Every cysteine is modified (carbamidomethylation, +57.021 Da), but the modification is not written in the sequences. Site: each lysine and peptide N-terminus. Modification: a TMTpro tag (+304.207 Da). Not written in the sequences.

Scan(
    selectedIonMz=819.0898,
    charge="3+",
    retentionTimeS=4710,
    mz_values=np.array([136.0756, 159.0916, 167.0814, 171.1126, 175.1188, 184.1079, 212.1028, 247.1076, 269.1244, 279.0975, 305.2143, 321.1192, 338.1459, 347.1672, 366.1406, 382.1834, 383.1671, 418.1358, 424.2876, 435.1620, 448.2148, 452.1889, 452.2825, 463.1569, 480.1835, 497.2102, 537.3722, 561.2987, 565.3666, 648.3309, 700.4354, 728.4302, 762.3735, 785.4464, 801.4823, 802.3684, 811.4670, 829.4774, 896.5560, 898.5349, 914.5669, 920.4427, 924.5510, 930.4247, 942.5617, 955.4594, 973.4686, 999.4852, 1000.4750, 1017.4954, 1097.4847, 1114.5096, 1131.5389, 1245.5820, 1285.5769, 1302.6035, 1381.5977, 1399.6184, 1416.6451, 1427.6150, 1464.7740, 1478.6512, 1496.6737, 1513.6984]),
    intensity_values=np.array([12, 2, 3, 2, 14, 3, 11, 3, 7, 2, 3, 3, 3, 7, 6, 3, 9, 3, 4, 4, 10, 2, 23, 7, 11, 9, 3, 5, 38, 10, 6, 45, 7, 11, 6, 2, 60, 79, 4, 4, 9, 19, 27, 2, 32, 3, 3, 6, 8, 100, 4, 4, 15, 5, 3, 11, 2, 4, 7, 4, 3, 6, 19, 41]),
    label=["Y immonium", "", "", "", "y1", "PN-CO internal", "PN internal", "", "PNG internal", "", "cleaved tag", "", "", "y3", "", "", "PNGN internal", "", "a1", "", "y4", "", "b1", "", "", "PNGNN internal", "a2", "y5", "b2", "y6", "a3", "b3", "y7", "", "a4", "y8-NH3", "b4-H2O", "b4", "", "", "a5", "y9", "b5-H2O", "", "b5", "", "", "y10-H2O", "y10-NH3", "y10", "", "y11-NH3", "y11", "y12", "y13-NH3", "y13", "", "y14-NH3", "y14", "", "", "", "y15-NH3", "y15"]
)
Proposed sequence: FLYTIPNGNNPTGNSLTGDR 0.99
Mods: only the fixed ones
Calculated monoisotopic mass: 2454.2464 Da
Precursor mass error: +0.5 ppm
Bond coverage: 17 of 19
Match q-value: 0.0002
Protein: Kynurenine/alpha-aminoadipate aminotransferase, mitochondrial (Aadat, Q64602)
Location: 193-212
Protein's organism: Rattus norvegicus
Order taken from the database: T12-G13, G18-D19

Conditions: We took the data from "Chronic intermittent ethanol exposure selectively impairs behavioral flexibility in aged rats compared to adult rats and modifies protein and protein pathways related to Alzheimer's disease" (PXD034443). This sample is of Rattus norvegicus origin. Recorded for this sample: material: hippocampus; time: aged (70 weeks old at start); tmt mix: ethanol gavage and water gavage rats; fraction: 14. Protease for the digest: trypsin. Acquisition instrument: Q Exactive HF.